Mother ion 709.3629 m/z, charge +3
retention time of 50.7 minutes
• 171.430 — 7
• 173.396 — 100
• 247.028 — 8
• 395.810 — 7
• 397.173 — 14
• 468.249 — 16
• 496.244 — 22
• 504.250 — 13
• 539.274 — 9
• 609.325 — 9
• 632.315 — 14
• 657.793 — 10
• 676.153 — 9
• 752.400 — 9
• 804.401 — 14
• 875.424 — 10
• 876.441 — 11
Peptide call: (pyro)-QGLDVIVIEATEATAQAGSNR
ID confidence: probable, 90%
Close rivals: none found
Formula: C89H148N26O34; Calculated mass: 2125.0651 Da; Matched intensity: 40%; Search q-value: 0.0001; From protein: 3-hydroxybutyryl-CoA dehydrogenase (fadB21, A0A0D8FYK9); Residues: 24-44
Assigned peaks: b5 = 496.244; a5 = 468.249; y8 = 804.401; b4 = 397.173; y6 = 632.315; y5 = 504.250; y9 = 875.424; b6 = 609.325

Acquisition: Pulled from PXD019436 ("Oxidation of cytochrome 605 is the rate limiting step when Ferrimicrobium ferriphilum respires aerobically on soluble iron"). organism=Ferrimicrobium acidiphilum DSM 19497. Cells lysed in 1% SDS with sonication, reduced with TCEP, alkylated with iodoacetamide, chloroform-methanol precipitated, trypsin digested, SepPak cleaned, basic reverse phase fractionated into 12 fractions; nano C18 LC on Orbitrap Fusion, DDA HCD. The peptides result from digestion with trypsin. The instrument was Orbitrap Fusion, and the fragmentation method was HCD.